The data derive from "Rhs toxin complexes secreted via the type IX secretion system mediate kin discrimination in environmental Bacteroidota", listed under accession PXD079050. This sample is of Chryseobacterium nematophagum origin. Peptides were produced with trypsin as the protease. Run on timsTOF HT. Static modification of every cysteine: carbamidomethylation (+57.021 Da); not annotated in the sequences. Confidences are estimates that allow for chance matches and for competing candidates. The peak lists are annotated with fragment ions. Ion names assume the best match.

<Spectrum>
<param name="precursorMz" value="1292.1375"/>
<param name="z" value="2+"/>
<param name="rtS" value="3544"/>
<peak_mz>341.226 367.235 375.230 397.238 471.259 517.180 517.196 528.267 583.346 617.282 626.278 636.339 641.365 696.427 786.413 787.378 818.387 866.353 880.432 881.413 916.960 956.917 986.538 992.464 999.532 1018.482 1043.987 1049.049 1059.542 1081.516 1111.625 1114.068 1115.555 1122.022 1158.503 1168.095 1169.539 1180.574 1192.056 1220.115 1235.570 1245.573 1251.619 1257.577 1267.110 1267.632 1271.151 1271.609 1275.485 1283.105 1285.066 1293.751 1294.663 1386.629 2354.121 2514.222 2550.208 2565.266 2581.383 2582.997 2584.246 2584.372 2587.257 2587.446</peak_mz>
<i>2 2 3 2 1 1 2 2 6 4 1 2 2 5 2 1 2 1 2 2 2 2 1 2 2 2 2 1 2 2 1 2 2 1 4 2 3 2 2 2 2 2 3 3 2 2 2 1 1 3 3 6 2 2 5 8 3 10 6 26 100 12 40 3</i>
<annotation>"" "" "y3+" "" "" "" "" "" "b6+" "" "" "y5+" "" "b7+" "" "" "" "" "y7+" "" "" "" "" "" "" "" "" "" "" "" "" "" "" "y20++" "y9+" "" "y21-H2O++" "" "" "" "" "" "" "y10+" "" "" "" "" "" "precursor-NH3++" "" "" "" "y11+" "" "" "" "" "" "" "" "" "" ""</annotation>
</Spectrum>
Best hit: LLLDGALNGEISEVYDDENFVTR with an M+1 precursor, probability 0.45; alternatively LLLDGALN[+0.9840]GEISEVYDDENFVTR, probability 0.35
The 1 Da shift has two readings: isotope or deamidation.
Precursor neutral mass: 2582.260 Da (M+1 peak)